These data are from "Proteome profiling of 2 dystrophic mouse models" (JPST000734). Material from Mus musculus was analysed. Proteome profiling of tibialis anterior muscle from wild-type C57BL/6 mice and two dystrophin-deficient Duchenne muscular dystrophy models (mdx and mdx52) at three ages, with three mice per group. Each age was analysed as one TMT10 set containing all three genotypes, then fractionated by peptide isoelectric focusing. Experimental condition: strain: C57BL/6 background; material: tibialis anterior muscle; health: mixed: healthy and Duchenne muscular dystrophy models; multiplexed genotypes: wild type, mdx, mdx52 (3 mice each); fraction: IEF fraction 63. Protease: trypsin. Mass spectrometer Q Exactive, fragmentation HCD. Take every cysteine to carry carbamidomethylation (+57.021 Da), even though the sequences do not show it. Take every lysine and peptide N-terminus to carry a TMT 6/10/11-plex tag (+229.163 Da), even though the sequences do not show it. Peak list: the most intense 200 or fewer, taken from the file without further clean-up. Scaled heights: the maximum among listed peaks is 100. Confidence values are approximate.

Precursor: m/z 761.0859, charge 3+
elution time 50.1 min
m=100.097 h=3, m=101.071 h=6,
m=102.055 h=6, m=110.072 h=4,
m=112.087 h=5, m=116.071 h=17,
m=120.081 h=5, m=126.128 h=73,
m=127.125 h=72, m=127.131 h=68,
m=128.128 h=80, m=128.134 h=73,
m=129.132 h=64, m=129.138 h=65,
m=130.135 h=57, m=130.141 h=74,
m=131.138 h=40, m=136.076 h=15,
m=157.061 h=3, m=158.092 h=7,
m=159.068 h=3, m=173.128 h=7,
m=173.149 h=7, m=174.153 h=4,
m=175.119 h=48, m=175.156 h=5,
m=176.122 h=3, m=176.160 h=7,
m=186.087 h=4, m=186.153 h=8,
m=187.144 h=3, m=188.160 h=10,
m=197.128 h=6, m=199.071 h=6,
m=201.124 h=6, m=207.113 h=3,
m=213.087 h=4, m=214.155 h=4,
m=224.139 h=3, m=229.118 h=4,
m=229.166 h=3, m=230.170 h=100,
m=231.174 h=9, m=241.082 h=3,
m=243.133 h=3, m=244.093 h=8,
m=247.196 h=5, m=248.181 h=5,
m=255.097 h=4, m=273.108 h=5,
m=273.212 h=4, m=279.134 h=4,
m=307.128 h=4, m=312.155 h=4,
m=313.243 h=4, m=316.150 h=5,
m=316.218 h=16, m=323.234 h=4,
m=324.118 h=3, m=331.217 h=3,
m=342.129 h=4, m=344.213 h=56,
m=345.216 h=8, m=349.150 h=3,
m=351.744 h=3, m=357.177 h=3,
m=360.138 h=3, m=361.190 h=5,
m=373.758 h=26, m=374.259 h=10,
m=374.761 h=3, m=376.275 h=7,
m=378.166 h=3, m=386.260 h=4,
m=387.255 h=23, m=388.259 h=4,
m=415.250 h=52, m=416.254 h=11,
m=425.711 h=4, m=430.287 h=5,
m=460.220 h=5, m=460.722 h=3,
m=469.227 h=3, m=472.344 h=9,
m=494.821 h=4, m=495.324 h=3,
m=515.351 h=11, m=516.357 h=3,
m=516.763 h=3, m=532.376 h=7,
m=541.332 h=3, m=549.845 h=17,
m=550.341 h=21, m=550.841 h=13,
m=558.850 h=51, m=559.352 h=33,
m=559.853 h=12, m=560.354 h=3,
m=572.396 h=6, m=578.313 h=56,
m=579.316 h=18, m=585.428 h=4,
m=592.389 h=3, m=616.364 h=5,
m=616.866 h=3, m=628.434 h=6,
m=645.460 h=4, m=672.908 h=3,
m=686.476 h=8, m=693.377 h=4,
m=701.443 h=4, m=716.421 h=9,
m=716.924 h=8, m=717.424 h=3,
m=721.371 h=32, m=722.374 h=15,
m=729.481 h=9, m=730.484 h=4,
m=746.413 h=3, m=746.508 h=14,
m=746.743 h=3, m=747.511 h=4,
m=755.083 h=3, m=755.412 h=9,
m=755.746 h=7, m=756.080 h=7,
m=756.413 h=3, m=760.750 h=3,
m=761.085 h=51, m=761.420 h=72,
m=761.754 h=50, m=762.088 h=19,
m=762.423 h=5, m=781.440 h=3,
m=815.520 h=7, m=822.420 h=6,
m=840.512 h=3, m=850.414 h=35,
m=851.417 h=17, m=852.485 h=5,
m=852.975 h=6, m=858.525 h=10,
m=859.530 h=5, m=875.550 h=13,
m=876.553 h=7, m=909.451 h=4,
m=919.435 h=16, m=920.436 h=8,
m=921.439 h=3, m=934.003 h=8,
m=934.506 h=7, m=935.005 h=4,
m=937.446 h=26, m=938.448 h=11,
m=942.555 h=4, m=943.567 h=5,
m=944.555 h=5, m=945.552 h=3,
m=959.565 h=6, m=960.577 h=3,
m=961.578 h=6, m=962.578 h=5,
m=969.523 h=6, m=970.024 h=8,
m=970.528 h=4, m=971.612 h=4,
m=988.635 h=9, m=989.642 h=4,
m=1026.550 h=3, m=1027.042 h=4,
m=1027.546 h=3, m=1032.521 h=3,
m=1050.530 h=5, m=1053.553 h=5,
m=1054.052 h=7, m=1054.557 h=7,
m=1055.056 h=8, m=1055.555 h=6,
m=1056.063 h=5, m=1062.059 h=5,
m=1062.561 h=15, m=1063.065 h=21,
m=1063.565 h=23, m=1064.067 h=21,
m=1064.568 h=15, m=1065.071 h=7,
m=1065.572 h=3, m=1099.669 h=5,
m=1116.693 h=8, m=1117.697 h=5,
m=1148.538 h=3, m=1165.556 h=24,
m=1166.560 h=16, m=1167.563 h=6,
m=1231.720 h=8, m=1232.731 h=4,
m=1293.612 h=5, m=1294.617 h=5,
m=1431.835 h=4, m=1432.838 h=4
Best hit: NAYE(me)ESLDQLETLKR (0.90)
Elemental formula: C94[13C]8H167N23[15N]2O33
Mass error: -0.4 ppm
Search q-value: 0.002
Observed mass: 2280.236 Da
Order not fixed by the main ion series: none
Peak annotations:
immonium Q	101.071
immonium E	102.055
immonium R-17	112.087
tag reporter	126.128
tag reporter	127.125
tag reporter	127.131
tag reporter	128.128
tag reporter	128.134
tag reporter	129.132
tag reporter	129.138
tag reporter	130.135
tag reporter	130.141
tag reporter	131.138
immonium Y	136.076
y1-17	158.092
SL-28 internal	173.128
y1	175.119
y1 M+1	176.122
SL internal	201.124
LD internal	229.118
intact tag	230.170
intact tag M+1	231.174
LE internal	243.133
DQ internal	244.093
E(me)E-18 internal	255.097
E(me)E internal	273.108
YE(me)-28 internal	279.134
YE(me) internal	307.128
SLD internal	316.150
a1	316.218
y3(2+)	323.234
E(me)ES-18 internal	342.129
b1	344.213
b1 M+1	345.216
LDQ internal	357.177
E(me)ES internal	360.138
y4(2+)	373.758
y4(2+) M+1	374.259
y4(2+) M+2	374.761
AYE(me) internal	378.166
a2	387.255
a2 M+1	388.259
b2	415.250
b2 M+1	416.254
y6(2+)	494.821
y6(2+) M+1	495.324
y2-17	515.351
y2-17 M+1	516.357
y2	532.376
y7-18(2+)	549.845
y7-17(2+)	550.341
y7-17(2+) M+1	550.841
y7(2+)	558.850
y7(2+) M+1	559.352
y7(2+) M+2	559.853
y7(2+) M+3	560.354
TLK internal	572.396
b3	578.313
b3 M+1	579.316
y8(2+)	616.364
y8(2+) M+1	616.866
y3-17	628.434
y3	645.460
y9(2+)	672.908
a4	693.377
ETLK internal	701.443
y10(2+)	716.421
y10(2+) M+1	716.924
y10(2+) M+2	717.424
b4	721.371
b4 M+1	722.374
y4-17	729.481
y4-17 M+1	730.484
y4	746.508
y4 M+1	747.511
precursor-18(3+)	755.083
precursor-17(3+)	755.412
precursor-17(3+) M+1	755.746
precursor-17(3+) M+2	756.080
precursor-17(3+) M+3	756.413
precursor(3+)	761.085
precursor(3+) M+1	761.420
precursor(3+) M+2	761.754
precursor(3+) M+3	762.088
a5	822.420
b5	850.414
b5 M+1	851.417
y5-17	858.525
y5-17 M+1	859.530
y5	875.550
y5 M+1	876.553
a6	909.451
b6-18	919.435
b6-18 M+1	920.436
b6-18 M+2	921.439
y13(2+)	934.003
y13(2+) M+1	934.506
y13(2+) M+2	935.005
b6	937.446
b6 M+1	938.448
y14(2+)	969.523
y14(2+) M+1	970.024
y14(2+) M+2	970.528
y6-17	971.612
y6	988.635
y6 M+1	989.642
b7-18	1032.521
b7	1050.530
y7-17	1099.669
y7	1116.693
y7 M+1	1117.697
b8-17	1148.538
b8	1165.556
b8 M+1	1166.560
b8 M+2	1167.563
y8	1231.720
y8 M+1	1232.731
b9	1293.612
b9 M+1	1294.617
y10	1431.835
y10 M+1	1432.838